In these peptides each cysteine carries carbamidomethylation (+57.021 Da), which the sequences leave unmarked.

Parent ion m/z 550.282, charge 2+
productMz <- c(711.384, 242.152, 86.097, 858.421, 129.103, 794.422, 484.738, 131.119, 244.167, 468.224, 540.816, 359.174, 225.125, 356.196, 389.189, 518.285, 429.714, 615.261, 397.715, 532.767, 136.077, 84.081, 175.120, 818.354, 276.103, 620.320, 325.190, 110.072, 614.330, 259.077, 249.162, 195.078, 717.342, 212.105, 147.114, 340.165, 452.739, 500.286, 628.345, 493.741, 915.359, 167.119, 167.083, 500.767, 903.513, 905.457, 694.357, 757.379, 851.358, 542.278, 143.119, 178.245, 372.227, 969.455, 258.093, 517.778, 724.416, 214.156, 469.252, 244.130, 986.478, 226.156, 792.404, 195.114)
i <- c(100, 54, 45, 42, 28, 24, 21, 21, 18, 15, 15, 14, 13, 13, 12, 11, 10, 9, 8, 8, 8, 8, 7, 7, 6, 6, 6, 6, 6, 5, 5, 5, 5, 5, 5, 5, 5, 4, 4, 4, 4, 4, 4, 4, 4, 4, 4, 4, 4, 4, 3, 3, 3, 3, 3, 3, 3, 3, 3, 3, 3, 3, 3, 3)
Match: IQM[Oxidation]PNQQPK (confidence 0.99)
Calculated mass: 1098.5492 Da
Cleavages seen: 8 of 8
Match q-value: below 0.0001
Precursor neutral mass: 1098.549 Da
Residues the ladder does not order: none
Matched peaks: K-17 immonium (84.081), L/I immonium (86.097), y1-18 (129.103), y1 (147.114), internal-PN (212.105), a2 (214.156), b2-17 (225.125), y2-18 (226.156), b2 (242.152), y2 (244.167), internal-QM[Oxidation] (276.103), b3-64 (325.190), internal-PNQ (340.165), y6^2 (356.196), y3 (372.227), b3 (389.189), y7-64^2 (397.715), y7^2 (429.714), internal-PNQQ (468.224), y8^2 (493.741), y4 (500.286), prec-64^2 (518.285), y5 (614.330), y6-17 (694.357), y6 (711.384), b7-64 (792.404), y7-64 (794.422), y7 (858.421), y8-17 (969.455), y8 (986.478)

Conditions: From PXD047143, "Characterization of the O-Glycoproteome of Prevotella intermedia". Derived from Prevotella intermedia ATCC 25611 = DSM 20706. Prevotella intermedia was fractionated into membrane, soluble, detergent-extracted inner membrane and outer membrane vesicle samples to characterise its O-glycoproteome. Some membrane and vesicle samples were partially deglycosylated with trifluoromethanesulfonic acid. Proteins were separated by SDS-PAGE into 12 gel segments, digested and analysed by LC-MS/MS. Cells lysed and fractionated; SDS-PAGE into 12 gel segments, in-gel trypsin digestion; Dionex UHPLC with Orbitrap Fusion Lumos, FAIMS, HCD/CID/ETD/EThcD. Recorded for this sample: strain: ATCC 25611. The digesting enzyme was trypsin. Instrument = Orbitrap Fusion Lumos.